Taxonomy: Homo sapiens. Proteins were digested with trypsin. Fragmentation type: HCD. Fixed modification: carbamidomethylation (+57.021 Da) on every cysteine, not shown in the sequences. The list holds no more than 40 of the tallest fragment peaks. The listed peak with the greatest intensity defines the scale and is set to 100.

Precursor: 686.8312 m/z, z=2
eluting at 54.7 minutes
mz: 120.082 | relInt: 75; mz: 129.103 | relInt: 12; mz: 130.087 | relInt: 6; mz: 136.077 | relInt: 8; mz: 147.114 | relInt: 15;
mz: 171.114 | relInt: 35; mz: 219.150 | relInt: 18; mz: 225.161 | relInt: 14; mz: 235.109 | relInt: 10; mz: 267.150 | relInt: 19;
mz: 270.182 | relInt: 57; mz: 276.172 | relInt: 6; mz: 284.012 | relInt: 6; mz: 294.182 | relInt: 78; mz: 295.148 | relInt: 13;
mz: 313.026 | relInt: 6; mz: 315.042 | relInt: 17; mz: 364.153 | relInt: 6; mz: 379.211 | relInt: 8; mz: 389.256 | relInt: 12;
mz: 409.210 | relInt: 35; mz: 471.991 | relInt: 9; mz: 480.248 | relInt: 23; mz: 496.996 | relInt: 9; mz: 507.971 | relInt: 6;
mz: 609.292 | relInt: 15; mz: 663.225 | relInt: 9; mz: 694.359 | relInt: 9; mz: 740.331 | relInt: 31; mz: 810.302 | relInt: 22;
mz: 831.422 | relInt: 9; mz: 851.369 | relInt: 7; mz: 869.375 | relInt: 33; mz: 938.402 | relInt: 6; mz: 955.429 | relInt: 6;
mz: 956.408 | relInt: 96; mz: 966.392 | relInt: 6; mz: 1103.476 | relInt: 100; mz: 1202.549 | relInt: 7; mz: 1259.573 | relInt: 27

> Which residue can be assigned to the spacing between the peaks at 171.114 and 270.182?
That is a gap of 99.068, so it matches valine (V) (residue mass 99.068).

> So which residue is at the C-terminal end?
K, that is, lysine.

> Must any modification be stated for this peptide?
Yes, the peptide has deamidation on N10.

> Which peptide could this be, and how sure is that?
LGVFSEMEAN[+0.9840]FK
P(correct): 0.99

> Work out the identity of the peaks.
y1 at 147.114; y2 at 294.182; y3 at 409.210; y4 at 480.248; y5 at 609.292; y6 at 740.331; y7 at 869.375; y8 at 956.408; y9 at 1103.476; y10 at 1202.549; y11 at 1259.573; b2 at 171.114; b3 at 270.182; y1-H2O at 129.103; y1-NH3 at 130.087; y2-H2O at 276.172; y7-H2O at 851.369; y8-H2O at 938.402; FS internal at 235.109; FSE internal at 364.153; imm F at 120.082